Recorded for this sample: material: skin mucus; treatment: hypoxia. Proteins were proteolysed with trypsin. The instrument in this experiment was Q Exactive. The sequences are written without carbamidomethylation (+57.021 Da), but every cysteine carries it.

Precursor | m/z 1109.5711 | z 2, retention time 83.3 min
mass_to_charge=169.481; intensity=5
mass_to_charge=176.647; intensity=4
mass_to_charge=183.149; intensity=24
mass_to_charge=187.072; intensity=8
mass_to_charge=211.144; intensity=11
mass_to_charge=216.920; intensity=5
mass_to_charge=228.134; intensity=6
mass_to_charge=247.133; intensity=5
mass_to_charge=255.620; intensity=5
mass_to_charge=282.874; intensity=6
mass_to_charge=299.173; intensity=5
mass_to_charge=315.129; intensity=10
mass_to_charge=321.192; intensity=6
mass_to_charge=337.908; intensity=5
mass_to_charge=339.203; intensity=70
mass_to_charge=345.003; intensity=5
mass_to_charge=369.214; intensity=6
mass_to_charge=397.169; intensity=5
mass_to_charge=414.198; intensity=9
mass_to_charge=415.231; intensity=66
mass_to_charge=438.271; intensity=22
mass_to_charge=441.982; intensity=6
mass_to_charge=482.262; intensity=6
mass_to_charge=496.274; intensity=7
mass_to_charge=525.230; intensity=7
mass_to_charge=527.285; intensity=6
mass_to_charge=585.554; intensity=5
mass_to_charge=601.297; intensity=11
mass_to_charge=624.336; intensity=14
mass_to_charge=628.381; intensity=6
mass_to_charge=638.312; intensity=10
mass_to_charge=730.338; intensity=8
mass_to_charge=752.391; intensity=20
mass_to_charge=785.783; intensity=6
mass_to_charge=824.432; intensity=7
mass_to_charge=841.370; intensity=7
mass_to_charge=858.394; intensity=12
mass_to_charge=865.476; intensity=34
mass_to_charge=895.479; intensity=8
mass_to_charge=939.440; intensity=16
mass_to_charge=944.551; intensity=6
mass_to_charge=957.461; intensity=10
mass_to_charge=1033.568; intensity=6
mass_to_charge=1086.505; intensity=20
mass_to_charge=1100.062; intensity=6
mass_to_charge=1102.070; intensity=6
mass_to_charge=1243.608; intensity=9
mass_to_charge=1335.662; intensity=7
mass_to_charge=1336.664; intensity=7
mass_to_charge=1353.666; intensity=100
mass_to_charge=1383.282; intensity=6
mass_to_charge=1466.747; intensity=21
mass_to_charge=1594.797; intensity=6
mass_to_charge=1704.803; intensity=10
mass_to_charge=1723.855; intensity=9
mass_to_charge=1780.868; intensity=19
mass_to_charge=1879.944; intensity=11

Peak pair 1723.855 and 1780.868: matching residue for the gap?
The distance between the peaks is 57.013, which fits the residue mass of glycine (G), 57.021.

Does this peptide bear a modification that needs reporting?
No, none.

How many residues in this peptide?
It has 21 residues.

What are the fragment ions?
183.149 a2
187.072 internal GE
211.144 b2
228.134 internal QV
315.129 internal GEQ
321.192 b3-H2O
339.203 b3
414.198 internal QVGE
415.231 y4
438.271 b4
496.274 internal PAVEV
601.297 y6
624.336 b6
730.338 y7
752.391 b7
841.370 y8-NH3
858.394 y8
865.476 b8
957.461 y9
1033.568 b10
1086.505 y10
1335.662 y13-H2O
1336.664 y13-H2O iso1
1353.666 y13
1466.747 y14
1594.797 y15
1723.855 y16
1780.868 y17
1879.944 y18

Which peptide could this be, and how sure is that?
PIQVGEQLPAVEVQEGEPGNK - very high, 99%

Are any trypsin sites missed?
Zero missed sites.